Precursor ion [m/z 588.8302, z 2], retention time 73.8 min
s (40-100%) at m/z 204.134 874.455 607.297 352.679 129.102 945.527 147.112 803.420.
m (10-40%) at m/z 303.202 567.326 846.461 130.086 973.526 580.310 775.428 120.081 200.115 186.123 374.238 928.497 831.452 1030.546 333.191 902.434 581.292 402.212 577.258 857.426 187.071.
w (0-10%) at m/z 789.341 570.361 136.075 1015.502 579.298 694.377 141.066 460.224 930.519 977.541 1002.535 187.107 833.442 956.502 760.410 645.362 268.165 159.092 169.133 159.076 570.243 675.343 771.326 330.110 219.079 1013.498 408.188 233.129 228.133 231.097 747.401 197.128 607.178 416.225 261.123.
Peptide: (carb)-RPYFPVAVGK
Match confidence: very likely
Next best: -
Molecular formula: C56H85N15O13; Theoretical neutral mass: 1175.6451 Da; Error: +0.6 ppm; Share of listed intensity explained: 74%; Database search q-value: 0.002; Measured neutral mass: 1175.646 Da; Residues whose order the peaks leave open: P2-F4
Interpreted peaks: y2 = 204.134, b7 = 874.455, b4 = 607.297, b5(2+) = 352.679, y1-H2O = 129.102, a8 = 945.527, y1 = 147.112, b6 = 803.420, y3 = 303.202, a7 = 846.461, y1-NH3 = 130.086, b8 = 973.526, prec-NH3(2+) = 580.310, a6 = 775.428, imm F = 120.081, b1 = 200.115, y2-H2O = 186.123, y4 = 374.238, b9 = 1030.546, b6(2+) = 402.212, b7-NH3 = 857.426, y6 = 570.361, imm Y = 136.075, y9 = 977.541, y2-NH3 = 187.107, b8-NH3 = 956.502, int(PVA) = 268.165, int(PV-CO) = 169.133, int(PYF) = 408.188, int(PY-CO) = 233.129, int(AVG) = 228.133, int(PV) = 197.128, int(PY) = 261.123

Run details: The sample comes from Homo sapiens. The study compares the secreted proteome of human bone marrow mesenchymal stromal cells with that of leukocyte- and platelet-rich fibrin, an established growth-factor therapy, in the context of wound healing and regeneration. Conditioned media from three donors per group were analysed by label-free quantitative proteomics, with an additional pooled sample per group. Recorded for this sample: material: L-PRF conditioned medium; extract: conditioned medium, 3 kDa ultrafiltration. enzyme=trypsin. Mass spectrometer: LTQ Orbitrap Elite. Fragmentation method: HCD.